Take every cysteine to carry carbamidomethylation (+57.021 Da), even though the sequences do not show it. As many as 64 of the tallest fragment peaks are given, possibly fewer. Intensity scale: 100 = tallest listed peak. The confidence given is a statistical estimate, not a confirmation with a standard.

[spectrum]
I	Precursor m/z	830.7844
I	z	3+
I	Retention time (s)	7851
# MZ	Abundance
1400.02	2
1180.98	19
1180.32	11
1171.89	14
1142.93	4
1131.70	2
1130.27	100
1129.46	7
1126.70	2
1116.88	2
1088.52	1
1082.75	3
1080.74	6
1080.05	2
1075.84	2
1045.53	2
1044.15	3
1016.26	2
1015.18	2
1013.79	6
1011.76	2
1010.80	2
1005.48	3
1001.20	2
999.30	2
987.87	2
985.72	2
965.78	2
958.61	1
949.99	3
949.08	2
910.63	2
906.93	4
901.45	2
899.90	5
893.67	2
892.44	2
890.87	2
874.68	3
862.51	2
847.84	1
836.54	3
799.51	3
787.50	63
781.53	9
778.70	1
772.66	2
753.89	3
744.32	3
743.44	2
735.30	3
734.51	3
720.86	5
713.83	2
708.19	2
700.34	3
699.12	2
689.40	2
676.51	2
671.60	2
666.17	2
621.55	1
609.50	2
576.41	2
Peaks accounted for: y8 at 892.44; y9 +L at 1005.48; b20^2 at 1080.05; b22^2 +VT at 1180.32; b22^3 or y7-H2O at 787.50
Likeliest peptide: DSMLEIIQLVGKSALSETDKVTL - 99%
Molecular formula: C108H188N26O38S; Bonds covered: 4 of 22; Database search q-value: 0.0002; Protein's organism: Schizosaccharomyces pombe; Order not fixed by the main ion series: D1-A14, S16-K20, V21-T22

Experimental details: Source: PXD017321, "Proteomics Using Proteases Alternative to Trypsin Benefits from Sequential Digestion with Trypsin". Sample source (organism): Schizosaccharomyces pombe OY26. Conditions of this sample: strain: oy26; material: whole cell lysate; extract: in-gel digest with AspN. The proteins had been digested by Asp-N. Fragmentation was carried out by CID, with LTQ Orbitrap Elite as the instrument. The fragment scans are low resolution (about ±0.5 m/z).